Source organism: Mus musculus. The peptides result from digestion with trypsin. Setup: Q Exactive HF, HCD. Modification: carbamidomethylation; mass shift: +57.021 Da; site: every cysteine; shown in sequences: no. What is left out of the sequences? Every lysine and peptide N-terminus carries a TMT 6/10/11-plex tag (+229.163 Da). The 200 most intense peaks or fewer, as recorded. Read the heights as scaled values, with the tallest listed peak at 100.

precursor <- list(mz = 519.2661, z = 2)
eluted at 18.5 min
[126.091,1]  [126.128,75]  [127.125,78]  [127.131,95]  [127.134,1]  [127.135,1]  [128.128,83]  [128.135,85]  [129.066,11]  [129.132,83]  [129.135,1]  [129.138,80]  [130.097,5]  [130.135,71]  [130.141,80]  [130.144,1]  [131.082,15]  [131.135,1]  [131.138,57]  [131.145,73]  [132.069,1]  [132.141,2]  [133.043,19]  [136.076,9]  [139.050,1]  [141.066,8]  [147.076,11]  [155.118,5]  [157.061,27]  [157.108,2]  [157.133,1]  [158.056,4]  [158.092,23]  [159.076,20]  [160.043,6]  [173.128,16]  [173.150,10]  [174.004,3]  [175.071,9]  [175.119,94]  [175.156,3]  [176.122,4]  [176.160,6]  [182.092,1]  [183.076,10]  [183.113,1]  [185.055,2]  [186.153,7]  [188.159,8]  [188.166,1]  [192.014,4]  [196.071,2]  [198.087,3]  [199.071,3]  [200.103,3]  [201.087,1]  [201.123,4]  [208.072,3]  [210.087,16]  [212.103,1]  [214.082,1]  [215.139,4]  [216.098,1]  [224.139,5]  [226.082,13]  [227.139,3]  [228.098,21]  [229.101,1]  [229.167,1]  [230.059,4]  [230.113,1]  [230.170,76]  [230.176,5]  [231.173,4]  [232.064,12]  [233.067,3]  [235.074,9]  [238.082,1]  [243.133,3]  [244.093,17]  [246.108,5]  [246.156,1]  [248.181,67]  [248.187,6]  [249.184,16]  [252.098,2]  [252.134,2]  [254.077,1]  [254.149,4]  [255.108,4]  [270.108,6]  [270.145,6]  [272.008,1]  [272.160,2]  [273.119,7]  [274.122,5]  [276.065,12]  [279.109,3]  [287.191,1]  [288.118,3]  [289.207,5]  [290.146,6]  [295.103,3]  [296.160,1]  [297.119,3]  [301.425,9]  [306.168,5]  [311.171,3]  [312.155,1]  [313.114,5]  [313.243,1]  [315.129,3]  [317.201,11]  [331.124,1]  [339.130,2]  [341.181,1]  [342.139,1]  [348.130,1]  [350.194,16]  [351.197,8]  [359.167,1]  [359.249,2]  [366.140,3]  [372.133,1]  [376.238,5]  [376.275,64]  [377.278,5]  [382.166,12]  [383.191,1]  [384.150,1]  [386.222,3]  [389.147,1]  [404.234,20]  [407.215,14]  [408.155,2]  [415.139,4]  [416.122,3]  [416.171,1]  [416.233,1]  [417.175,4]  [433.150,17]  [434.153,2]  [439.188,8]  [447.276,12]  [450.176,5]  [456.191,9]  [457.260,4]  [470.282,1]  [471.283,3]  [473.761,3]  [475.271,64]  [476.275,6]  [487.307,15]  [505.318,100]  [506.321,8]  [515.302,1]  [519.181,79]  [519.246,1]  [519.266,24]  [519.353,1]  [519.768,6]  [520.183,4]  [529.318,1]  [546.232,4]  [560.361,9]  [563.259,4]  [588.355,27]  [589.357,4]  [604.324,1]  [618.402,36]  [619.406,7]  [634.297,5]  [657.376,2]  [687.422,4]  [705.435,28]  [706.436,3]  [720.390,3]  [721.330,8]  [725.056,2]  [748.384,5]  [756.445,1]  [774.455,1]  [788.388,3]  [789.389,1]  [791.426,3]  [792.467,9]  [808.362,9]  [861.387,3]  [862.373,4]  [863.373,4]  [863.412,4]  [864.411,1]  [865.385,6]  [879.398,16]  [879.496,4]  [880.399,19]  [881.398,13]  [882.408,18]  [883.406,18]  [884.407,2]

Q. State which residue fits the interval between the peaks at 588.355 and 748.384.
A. The spacing of 160.029 matches cysteine (C) with carbamidomethylation, whose residue mass is 160.031.

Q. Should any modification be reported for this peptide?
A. Negative.

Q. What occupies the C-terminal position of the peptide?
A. R, that is, arginine.

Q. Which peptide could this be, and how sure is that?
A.
1) SSALCDR	0.99

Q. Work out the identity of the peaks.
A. reporter (126.128) | reporter (127.125) | reporter (127.131) | reporter (127.134) | reporter (127.135) | reporter (128.128) | reporter (128.135) | reporter (129.132) | reporter (129.135) | reporter (129.138) | reporter (130.135) | reporter (130.141) | reporter (130.144) | reporter (131.135) | reporter (131.138) | reporter (131.145) | reporter iso1 (132.141) | immonium C(cam) (133.043) | y1-H2O (157.108) | y1-NH3 (158.092) | y1 (175.119) | y1 iso1 (176.122) | whole tag (230.170) | whole tag iso1 (231.173) | int(SAL-H2O) (254.149) | int(SAL) (272.160) | y2-NH3 (273.119) | a1 (289.207) | y2 (290.146) | b1 (317.201) | a2 (376.238) | b2-H2O (386.222) | int(LCD) (389.147) | b2 (404.234) | y3-NH3 (433.150) | y3-NH3 iso1 (434.153) | a3 (447.276) | y3 (450.176) | b3-H2O (457.260) | b3 (475.271) | b3 iso1 (476.275) | parent^2+ (519.266) | parent^2+ iso1 (519.768) | y4-NH3 (546.232) | a4 (560.361) | y4 (563.259) | b4 (588.355) | b4 iso1 (589.357) | y5 (634.297) | a5 (720.390) | y6 (721.330) | b5 (748.384) | b6 (863.412) | b6 iso1 (864.411)

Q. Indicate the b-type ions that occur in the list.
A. b1, b2, b3, b4, b5 and b6.

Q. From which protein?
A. Serine/threonine-protein phosphatase 2A 55 kDa regulatory subunit B delta isoform (Ppp2r2d, Q925E7), residues 264 to 270.

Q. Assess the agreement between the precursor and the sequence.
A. +0.2 ppm, based on a calculated m/z of 519.2660.

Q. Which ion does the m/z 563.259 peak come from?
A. The ion observed at m/z 563.259 is y4. It represents the last 4 residues (LCDR), charge 1+.